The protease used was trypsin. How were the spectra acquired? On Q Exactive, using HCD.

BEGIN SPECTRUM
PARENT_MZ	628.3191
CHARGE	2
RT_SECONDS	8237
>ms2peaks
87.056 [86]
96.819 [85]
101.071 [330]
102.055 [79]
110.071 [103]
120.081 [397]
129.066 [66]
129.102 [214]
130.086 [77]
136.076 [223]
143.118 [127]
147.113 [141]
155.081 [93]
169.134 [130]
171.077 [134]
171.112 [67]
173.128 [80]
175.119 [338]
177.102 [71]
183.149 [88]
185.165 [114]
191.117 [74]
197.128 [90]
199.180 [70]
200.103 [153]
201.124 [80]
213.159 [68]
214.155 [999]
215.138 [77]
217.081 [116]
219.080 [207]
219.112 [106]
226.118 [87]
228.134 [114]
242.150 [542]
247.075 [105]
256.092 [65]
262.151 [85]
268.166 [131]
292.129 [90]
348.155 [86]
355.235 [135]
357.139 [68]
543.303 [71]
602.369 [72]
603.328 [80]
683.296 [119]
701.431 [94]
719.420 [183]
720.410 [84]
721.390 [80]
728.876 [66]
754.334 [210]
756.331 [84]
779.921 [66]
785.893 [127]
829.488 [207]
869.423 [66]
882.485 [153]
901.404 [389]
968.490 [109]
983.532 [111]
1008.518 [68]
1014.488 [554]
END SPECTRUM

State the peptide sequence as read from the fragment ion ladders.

The precursor's neutral mass is 1254.624 Da, given m/z 628.3191 and charge 2+.

In the y series, reading runs from the C-terminus and begins at water plus a proton (19.018):
y1 175.119: +156.101 = R
y2 262.151: +87.032 = S
y ion 683.296: +421.145 = a gap of unknown composition
y ion 754.334: +71.038 = A
y ion 901.404: +147.070 = F
y ion 1014.488: +113.084 = L/I
MH+ exceeds the last y ion by 241.14, corresponding to a gap consistent with L/I + Q

b series | from N-terminus | start H+ (1.007):
b1 129.066: +128.059 = A with the terminal +57.02
b2 242.150: +113.084 = L/I
b3 355.235: +113.085 = L/I

Combined: (+57.02)-ALLFA<gap 421.145>SR. These steps give only the mass of each gap. Each L may be isoleucine.

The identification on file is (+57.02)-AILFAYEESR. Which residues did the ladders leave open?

- YEE: calculated 421.149, observed 421.145
Calculated mass 1254.624 Da; observed 1254.624 Da.

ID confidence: high
Peak annotations:
  101.071 a1+
  102.055 E immonium
  120.081 F immonium
  129.066 b1+
  136.076 Y immonium
  175.119 y1+
  191.117 int FA-CO
  214.155 a2+
  217.081 int ES
  219.112 int FA
  242.150 b2+
  262.151 y2+
  355.235 b3+
  683.296 y5+
  754.334 y6+
  901.404 y7+
  1014.488 y8+